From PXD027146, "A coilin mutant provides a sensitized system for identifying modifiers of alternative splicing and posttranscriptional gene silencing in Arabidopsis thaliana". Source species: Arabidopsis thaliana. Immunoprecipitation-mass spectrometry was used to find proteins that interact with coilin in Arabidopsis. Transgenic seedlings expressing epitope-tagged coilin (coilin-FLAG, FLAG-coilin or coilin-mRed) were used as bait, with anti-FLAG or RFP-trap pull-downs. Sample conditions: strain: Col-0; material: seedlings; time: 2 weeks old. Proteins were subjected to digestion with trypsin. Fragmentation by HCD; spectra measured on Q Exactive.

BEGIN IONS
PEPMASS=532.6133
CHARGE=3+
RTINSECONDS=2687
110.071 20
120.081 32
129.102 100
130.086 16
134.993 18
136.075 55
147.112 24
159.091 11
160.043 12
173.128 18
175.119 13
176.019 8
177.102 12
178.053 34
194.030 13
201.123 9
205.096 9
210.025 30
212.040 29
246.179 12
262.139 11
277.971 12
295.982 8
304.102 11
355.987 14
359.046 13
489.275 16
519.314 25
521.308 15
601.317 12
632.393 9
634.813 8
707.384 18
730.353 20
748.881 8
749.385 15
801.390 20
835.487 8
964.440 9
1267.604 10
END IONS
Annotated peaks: 147.112 y1 +K; 246.179 y2 +V; 521.308 y4 +FQ; 707.384 y5 +W; 835.487 y6 +K; 1267.604 y10; 748.881 y12^2 +TK; 201.123 b2 +VT; 129.102 y1-18; 130.086 y1-17; 173.128 a2; 120.081 imm(F); 159.091 imm(W)
Best hit: VTKDDAMKWFQVK - secure, 99%
Precursor mass error: +0.2 ppm | Share of listed intensity explained: 38% | Backbone bonds with an ion: 8 of 12 | Order not shown by the fragments: D4-M7, F10-Q11